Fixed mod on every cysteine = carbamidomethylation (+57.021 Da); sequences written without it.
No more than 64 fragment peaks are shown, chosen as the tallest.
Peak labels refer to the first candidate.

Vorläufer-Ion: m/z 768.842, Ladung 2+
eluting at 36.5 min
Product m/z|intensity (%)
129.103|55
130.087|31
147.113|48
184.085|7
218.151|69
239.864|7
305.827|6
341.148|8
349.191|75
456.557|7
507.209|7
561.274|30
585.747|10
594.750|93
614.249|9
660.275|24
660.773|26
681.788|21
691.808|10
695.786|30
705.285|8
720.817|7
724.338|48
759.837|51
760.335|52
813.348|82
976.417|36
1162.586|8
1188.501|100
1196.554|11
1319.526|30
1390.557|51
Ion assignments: b11 1188.501, b11²⁺ 594.750, b8 813.348, y3 349.191, y2 218.151, y1-H2O 129.103, prec-NH3²⁺ 760.335, b13 1390.557, prec-H2O²⁺ 759.837, y6 724.338, y1 147.113, b9 976.417, y1-NH3 130.087, y5 561.274, b12 1319.526, b13²⁺ 695.786, b12²⁺ isotope 660.773, b12²⁺ 660.275, y10 1196.554, y12²⁺ 691.808, b11-H2O²⁺ 585.747, b4 341.148
Possible sequences:
  PGGENSRDYPDMAK (high)
Molecular formula: C63H97N19O24S; Monoisotopic mass: 1535.6675 Da; Matched intensity: 92%; Cleavages seen: 7 of 13; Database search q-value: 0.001; Neutral mass: 1535.669 Da; Order not fixed by the main ion series: P1-G2, G3-E4, N5-D8, P10-D11

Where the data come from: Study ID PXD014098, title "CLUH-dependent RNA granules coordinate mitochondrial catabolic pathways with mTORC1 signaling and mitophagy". The material is from Mus musculus. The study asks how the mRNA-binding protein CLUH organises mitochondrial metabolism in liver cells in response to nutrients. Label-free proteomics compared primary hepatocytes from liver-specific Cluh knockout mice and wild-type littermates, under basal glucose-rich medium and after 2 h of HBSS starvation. Experimental condition: material: primary hepatocytes; genotype: liver-specific Cluh knockout. Enzyme used for proteolysis: trypsin. Precursors were fragmented using HCD; instrument: Q Exactive.